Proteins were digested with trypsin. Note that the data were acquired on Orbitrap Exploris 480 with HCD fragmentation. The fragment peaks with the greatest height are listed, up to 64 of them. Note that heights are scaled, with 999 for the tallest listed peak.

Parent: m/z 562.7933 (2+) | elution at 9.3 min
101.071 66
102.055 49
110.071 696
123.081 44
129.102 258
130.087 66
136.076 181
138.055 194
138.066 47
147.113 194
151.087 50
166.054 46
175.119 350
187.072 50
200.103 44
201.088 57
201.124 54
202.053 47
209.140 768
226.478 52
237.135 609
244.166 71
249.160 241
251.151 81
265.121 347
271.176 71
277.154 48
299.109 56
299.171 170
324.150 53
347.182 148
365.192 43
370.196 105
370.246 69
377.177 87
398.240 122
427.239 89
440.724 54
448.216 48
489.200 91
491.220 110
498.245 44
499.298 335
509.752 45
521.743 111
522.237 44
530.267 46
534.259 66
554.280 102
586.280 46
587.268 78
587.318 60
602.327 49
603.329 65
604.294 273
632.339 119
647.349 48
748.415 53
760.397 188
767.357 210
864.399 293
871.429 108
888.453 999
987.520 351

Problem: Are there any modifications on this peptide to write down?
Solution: Negative.

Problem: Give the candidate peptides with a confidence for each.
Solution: HVQQALASDR
Confidence in the match: confident, 99%
Other candidates: none found

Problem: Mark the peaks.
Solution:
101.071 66 Q immonium
102.055 49 ?
110.071 696 H immonium
123.081 44 ?
129.102 258 ?
130.087 66 ?
136.076 181 ?
138.055 194 ?
138.066 47 ?
147.113 194 ?
151.087 50 ?
166.054 46 ?
175.119 350 y1
187.072 50 ?
200.103 44 int. QA
201.088 57 ?
201.124 54 ?
202.053 47 ?
209.140 768 a2
226.478 52 ?
237.135 609 b2
244.166 71 ?
249.160 241 ?
251.151 81 ?
265.121 347 ?
271.176 71 ?
277.154 48 ?
299.109 56 ?
299.171 170 ?
324.150 53 ?
347.182 148 b3-18
365.192 43 b3
370.196 105 ?
370.246 69 ?
377.177 87 y3
398.240 122 ?
427.239 89 ?
440.724 54 ?
448.216 48 y4
489.200 91 ?
491.220 110 ?
498.245 44 ?
499.298 335 ?
509.752 45 ?
521.743 111 ?
522.237 44 ?
530.267 46 ?
534.259 66 ?
554.280 102 precursor-17(2+)
586.280 46 ?
587.268 78 ?
587.318 60 ?
602.327 49 ?
603.329 65 ?
604.294 273 ?
632.339 119 y6
647.349 48 ?
748.415 53 b7
760.397 188 y7
767.357 210 ?
864.399 293 ?
871.429 108 y8-17
888.453 999 y8
987.520 351 y9

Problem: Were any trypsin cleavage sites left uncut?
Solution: Count: 0.

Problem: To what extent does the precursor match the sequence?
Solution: -1.2 ppm, based on a calculated m/z of 562.7940.

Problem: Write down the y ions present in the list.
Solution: y1, y3, y4, y6, y7, y8 and y9.

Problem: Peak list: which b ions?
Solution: b2, b3 and b7.